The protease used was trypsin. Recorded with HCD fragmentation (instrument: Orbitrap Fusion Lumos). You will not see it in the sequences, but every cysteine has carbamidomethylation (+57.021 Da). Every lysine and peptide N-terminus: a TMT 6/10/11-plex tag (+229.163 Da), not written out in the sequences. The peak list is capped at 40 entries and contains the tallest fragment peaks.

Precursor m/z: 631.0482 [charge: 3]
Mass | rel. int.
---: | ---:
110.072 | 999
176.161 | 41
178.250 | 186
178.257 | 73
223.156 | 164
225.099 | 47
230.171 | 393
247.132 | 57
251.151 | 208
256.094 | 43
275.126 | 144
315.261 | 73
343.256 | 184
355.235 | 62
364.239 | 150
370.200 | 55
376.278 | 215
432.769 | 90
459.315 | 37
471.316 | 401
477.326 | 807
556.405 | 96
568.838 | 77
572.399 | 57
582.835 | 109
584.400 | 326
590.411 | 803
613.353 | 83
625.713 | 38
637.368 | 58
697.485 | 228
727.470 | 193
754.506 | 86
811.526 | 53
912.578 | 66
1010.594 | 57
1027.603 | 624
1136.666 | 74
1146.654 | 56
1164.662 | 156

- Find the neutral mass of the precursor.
  1890.123 Da = 3 × (m/z − 1.00728).

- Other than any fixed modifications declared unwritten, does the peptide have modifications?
  No, none.

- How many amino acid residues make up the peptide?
  13 residues long.

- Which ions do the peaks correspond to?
    110.07 H immonium
  223.16 int HL-CO
  230.17 cleaved tag
  247.13 int HH-CO
  251.15 int HL
  275.13 int HH
  315.26 a1+
  343.26 b1+
  355.24 y4-H2O++
  364.24 y4++
  376.28 y1+
  432.77 y5++
  459.32 y2-H2O+
  471.32 b2+
  477.33 y2+
  556.41 a3+
  572.40 y3-H2O+
  582.84 b9++
  584.40 b3+
  590.41 y3+
  697.49 b4+
  727.47 y4+
  754.51 b5+
  811.53 b6+
  912.58 b7+
  1027.60 b8+
  1136.67 a9+
  1146.65 b9-H2O+
  1164.66 b9+

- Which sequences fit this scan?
  LQILGGTDHHLTK [99%]

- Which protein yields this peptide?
  Flagellar protein (Dhaf_4139, B8FTQ5), residues 92 to 104.